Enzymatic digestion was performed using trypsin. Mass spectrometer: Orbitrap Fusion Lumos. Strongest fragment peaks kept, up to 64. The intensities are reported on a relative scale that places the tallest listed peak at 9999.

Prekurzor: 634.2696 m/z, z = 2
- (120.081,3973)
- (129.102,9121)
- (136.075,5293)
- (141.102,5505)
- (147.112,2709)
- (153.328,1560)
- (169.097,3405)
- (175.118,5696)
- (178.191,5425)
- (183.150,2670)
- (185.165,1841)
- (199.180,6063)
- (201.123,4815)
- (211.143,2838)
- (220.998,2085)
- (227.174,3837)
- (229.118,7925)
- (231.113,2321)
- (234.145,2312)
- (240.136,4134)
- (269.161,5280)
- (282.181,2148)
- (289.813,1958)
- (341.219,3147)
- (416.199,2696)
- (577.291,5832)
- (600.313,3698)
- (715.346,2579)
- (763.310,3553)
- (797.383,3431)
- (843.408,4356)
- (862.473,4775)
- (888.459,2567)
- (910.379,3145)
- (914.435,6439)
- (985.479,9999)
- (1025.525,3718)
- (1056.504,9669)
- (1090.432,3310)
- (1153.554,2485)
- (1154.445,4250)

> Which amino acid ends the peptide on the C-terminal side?
It is leucine or isoleucine (L/I).

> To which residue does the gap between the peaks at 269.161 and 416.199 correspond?
Measured gap 147.038 versus residue mass 147.035: a match to methionine (M) with oxidation.

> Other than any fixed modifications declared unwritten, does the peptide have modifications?
Yep: oxidation on M8.

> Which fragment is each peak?
imm(F): 120.081
a2+: 201.123
b2+: 229.118
y2+: 269.161
y3+: 416.199
y6+: 763.310
y7+: 910.379
y9+: 1154.445

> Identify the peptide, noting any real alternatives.
IDEFESMM(+15.99)HL, 90%; IDEFESM(+15.99)MHL, 10%
The peaks do not settle the modification site.

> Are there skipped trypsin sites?
Zero missed sites.